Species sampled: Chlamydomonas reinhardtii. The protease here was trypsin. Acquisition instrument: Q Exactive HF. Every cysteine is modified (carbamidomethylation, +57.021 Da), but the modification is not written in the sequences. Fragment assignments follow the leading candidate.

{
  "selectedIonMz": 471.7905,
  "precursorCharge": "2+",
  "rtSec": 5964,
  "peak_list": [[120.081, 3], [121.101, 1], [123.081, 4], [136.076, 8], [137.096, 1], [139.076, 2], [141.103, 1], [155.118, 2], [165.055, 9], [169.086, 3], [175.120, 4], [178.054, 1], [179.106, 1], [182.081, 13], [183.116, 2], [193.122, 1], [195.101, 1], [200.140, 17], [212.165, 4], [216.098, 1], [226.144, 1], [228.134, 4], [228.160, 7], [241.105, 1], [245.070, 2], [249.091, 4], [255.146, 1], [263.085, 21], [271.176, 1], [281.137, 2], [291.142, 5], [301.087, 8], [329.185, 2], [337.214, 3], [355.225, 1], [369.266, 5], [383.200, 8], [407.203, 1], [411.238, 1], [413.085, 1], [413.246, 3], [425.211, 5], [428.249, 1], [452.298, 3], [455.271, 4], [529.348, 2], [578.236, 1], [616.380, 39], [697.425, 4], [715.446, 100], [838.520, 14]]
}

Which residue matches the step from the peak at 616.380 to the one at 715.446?
Delta = 99.066; match: valine (V) (residue mass 99.068).

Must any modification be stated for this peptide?
No, none.

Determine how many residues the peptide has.
8 residues in total.

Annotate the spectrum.
175.120 (y1+), 200.140 (a2+), 216.098 (internal SQ), 228.134 (b2+), 271.176 (y2-NH3+), 329.185 (internal SQL), 428.249 (internal IVSQ), 529.348 (y4+), 616.380 (y5+), 715.446 (y6+)

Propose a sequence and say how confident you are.
NIVSQLLR
ID confidence: 0.90

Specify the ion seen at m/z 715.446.
m/z 715.446 = y6+; the last 6 residues (VSQLLR), charge 1+.

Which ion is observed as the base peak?
The peak at m/z 715.446 is the ion y6+, which here means the last 6 residues (VSQLLR), charge 1+.